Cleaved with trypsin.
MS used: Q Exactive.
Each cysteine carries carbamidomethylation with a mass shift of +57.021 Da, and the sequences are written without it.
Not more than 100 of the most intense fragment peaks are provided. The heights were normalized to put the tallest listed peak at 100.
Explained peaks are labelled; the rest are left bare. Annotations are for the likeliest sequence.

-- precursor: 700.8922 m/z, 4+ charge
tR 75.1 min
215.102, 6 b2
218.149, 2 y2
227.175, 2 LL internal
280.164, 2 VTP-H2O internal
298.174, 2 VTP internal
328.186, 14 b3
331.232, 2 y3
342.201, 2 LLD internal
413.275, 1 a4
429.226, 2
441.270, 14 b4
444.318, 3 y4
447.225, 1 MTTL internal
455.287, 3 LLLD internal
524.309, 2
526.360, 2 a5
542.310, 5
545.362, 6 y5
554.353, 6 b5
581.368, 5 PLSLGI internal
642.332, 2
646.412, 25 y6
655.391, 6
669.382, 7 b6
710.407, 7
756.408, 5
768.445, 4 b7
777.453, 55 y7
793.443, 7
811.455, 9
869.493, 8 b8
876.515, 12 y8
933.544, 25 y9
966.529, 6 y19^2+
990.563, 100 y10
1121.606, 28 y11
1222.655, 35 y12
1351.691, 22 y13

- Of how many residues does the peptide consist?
  Peptide length = 27 residues.

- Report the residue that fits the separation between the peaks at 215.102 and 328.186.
  The distance between the peaks is 113.084, which fits the residue mass of leucine or isoleucine (L/I), 113.084.

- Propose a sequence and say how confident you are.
  1. DVLLLDVTPLSLGIETMGGVMTTLIAK 0.99

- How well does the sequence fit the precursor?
  Error in ppm: +0.7 (calculated m/z 700.8917).

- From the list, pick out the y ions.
  y2, y3, y4, y5, y6, y7, y8, y9, y10, y11, y12, y13 and y19.

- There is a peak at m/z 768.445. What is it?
  Ion b7 is the peak at m/z 768.445: the first 7 residues (DVLLLDV), charge 1+.